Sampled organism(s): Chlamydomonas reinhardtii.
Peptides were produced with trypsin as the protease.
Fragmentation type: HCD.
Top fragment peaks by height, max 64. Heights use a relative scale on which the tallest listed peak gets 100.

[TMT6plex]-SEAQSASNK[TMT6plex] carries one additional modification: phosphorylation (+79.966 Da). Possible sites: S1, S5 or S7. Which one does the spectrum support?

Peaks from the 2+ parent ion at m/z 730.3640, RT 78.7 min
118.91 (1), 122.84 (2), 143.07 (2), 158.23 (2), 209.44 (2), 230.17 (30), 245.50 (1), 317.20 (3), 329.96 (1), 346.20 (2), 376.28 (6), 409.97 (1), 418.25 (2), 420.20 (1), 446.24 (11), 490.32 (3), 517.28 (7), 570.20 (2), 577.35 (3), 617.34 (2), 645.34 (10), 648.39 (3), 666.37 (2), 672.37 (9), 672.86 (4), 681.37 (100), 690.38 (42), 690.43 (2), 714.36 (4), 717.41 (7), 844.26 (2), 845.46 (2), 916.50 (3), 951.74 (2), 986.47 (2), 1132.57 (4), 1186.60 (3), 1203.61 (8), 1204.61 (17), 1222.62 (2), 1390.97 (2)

Take y3+ at 577.35 and y4+ at 648.39: this evidence fits S5 and not S7. Putting the modification on S5 matches b2+ at 446.24, b3+ at 517.28 and b4+ at 645.34; putting it on S1 does not. The site turns out to be S5: [TMT6plex]-SEAQS[Phospho]ASNK[TMT6plex].

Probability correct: 99%
Peak identities: 230.17 (whole tag); 317.20 (b1+); 376.28 (y1+); 418.25 (a2+); 446.24 (b2+); 490.32 (y2+); 517.28 (b3+); 577.35 (y3+); 617.34 (a4+); 645.34 (b4+); 648.39 (y4+); 681.37 (precursor-H3PO4++); 714.36 (b5-H3PO4+); 717.41 (y5-H3PO4+); 845.46 (y6-H3PO4+); 916.50 (y7-H3PO4+); 986.47 (b8-H3PO4+)